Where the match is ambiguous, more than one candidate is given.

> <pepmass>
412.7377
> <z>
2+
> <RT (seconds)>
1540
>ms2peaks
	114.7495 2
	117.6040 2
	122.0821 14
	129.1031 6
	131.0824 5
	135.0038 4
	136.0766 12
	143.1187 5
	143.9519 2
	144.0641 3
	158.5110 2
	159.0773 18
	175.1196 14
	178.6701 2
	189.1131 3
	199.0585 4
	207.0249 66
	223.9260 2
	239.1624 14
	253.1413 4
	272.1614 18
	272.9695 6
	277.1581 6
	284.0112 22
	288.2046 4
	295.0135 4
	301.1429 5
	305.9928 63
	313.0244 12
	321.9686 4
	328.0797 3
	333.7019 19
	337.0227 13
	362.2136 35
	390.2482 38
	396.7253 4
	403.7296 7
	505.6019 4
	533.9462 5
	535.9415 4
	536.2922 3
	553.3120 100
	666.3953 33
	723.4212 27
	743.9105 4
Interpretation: TGLYSKR
Confidence in the match: 98%
Monoisotopic mass: 823.4552 Da | Precursor mass error: +6.8 ppm | Matched intensity: 53% | Bond coverage: 5 of 6 | Source protein: Protein HEXIM1 (HEXIM1, O94992) | Protein positions: 222-228 | Species: Homo sapiens | Order taken from the database: S5-K6
Fragment matches: a_2 = 131.0824 | immonium Y = 136.0766 | b_2 = 159.0773 | y_1 = 175.1196 | b_3 = 272.1614 | y_4++ = 277.1581 | y_5++ = 333.7019 | y_6++ = 362.2136 | y_3 = 390.2482 | precursor-H2O++ = 403.7296 | y_4 = 553.3120 | y_5 = 666.3953 | y_6 = 723.4212

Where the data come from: The sample derives from Homo sapiens. Cleaved with trypsin. The spectra were recorded with HCD fragmentation.